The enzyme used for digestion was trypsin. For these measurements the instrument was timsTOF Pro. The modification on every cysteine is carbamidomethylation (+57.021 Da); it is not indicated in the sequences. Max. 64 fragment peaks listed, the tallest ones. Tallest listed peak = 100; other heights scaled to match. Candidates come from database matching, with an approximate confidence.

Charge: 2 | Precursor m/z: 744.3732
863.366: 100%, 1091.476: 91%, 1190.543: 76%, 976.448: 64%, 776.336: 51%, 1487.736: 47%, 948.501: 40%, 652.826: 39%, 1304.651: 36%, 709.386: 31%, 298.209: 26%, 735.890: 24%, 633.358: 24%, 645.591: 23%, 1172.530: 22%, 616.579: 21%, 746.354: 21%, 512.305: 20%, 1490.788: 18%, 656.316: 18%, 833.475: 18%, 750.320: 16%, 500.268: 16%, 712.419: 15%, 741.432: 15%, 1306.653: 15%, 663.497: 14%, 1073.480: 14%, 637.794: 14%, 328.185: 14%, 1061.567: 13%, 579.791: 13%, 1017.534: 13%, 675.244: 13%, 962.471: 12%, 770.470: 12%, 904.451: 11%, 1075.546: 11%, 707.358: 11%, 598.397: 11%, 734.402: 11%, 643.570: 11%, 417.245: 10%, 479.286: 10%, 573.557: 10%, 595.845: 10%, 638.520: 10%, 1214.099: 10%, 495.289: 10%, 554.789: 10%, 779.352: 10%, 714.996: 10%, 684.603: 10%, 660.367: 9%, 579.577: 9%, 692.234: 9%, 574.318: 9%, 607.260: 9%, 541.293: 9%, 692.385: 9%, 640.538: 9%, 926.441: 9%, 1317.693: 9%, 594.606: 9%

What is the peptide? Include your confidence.
LALVDLSEDDLER
Estimated confidence: confident, 99%

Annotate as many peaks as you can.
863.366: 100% y7, 1091.476: 91% y9, 1190.543: 76% y10, 976.448: 64% y8, 776.336: 51% y6, 1487.736: 47% ?, 948.501: 40% ?, 652.826: 39% ?, 1304.651: 36% ?, 709.386: 31% ?, 298.209: 26% b3, 735.890: 24% ?, 633.358: 24% ?, 645.591: 23% ?, 1172.530: 22% y10-H2O, 616.579: 21% ?, 746.354: 21% ?, 512.305: 20% b5, 1490.788: 18% ?, 656.316: 18% ?, 833.475: 18% ?, 750.320: 16% ?, 500.268: 16% ?, 712.419: 15% b7, 741.432: 15% ?, 1306.653: 15% ?, 663.497: 14% ?, 1073.480: 14% ?, 637.794: 14% ?, 328.185: 14% internal-LVD, 1061.567: 13% ?, 579.791: 13% ?, 1017.534: 13% ?, 675.244: 13% ?, 962.471: 12% ?, 770.470: 12% ?, 904.451: 11% ?, 1075.546: 11% ?, 707.358: 11% ?, 598.397: 11% ?, 734.402: 11% ?, 643.570: 11% ?, 417.245: 10% y3, 479.286: 10% ?, 573.557: 10% ?, 595.845: 10% ?, 638.520: 10% ?, 1214.099: 10% ?, 495.289: 10% ?, 554.789: 10% ?, 779.352: 10% ?, 714.996: 10% ?, 684.603: 10% ?, 660.367: 9% ?, 579.577: 9% ?, 692.234: 9% ?, 574.318: 9% ?, 607.260: 9% ?, 541.293: 9% ?, 692.385: 9% ?, 640.538: 9% ?, 926.441: 9% ?, 1317.693: 9% ?, 594.606: 9% ?

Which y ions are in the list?
y3, y6, y7, y8, y9 and y10.

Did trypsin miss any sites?
Zero missed sites.